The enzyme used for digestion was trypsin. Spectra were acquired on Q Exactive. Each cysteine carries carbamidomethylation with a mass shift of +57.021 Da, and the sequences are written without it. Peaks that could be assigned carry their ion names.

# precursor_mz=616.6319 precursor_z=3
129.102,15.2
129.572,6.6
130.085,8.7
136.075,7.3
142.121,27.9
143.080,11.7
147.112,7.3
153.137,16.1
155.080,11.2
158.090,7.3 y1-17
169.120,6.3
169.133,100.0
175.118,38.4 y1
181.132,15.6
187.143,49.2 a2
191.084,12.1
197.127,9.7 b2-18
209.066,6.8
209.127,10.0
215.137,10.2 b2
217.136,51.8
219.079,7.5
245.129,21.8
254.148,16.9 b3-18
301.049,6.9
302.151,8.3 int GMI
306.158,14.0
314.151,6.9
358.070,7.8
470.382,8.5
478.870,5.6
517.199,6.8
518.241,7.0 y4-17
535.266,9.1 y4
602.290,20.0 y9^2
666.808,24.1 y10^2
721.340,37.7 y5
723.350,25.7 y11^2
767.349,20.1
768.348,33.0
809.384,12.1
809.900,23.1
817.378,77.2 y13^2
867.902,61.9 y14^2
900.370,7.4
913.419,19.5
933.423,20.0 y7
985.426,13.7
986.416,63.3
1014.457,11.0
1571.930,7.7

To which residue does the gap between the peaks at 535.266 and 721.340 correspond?
Observed 186.074, residue mass 186.079, matched to tryptophan (W).

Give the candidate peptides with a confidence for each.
{"ITGMIENRPDWCLSR": 0.99}

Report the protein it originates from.
Isoleucine--tRNA ligase (ileS, A0A0K2G8W7), residues 463 to 477.

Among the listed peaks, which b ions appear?
b2.

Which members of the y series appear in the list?
y1, y4, y5, y7, y9, y10, y11, y13 and y14.

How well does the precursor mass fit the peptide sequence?
With a calculated m/z of 616.6346, the error comes to -4.3 ppm.